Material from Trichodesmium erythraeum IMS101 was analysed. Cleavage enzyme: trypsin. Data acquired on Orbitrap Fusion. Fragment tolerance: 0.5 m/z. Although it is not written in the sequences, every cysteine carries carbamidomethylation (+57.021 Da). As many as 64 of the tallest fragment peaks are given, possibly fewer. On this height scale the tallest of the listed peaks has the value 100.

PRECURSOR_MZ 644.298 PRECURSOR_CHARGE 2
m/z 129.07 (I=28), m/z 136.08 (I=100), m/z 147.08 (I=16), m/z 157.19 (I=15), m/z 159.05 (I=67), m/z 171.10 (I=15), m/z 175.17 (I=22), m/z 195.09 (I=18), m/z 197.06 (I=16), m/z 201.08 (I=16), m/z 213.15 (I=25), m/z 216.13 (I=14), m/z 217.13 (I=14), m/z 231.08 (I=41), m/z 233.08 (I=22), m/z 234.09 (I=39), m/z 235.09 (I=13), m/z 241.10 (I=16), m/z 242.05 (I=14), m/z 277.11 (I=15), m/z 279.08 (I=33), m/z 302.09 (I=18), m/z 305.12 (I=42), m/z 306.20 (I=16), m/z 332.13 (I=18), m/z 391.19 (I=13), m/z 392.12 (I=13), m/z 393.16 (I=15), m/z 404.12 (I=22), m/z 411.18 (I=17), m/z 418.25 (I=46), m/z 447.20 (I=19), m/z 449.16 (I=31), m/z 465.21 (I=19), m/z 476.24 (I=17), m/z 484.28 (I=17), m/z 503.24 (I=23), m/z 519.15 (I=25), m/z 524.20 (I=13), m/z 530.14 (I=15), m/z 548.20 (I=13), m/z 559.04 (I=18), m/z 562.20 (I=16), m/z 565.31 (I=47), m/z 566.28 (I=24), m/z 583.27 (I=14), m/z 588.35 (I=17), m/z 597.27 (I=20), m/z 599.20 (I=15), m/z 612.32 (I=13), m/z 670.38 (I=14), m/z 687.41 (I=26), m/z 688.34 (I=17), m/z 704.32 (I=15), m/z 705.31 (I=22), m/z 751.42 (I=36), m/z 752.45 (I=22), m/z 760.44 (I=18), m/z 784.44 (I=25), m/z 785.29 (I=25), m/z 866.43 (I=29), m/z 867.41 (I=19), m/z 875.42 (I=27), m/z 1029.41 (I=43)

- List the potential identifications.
  EEYDWFLASK
Estimated confidence: 99%

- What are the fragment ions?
  147.08	y1 +K
234.09	y2 +S
305.12	y3 +A
418.25	y4 +L
565.31	y5 +F
751.42	y6 +W
866.43	y7 +D
1029.41	y8 +Y
129.07	y1-H2O
216.13	y2-H2O
241.10	b2-H2O
404.12	b3-H2O
519.15	b4-H2O
705.31	b5-H2O
231.08	a2
136.08	immonium Y
159.05	immonium W
566.28	y5 13C
752.45	y6 13C
867.41	y7 13C

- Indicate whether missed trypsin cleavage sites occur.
  Missed cleavages: none.

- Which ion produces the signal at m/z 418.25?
  m/z 418.25 is y4: the last 4 residues (LASK), charge 1+.

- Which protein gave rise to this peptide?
  Methionine synthase (Tery_2492, Q111X5), residues 996 to 1005.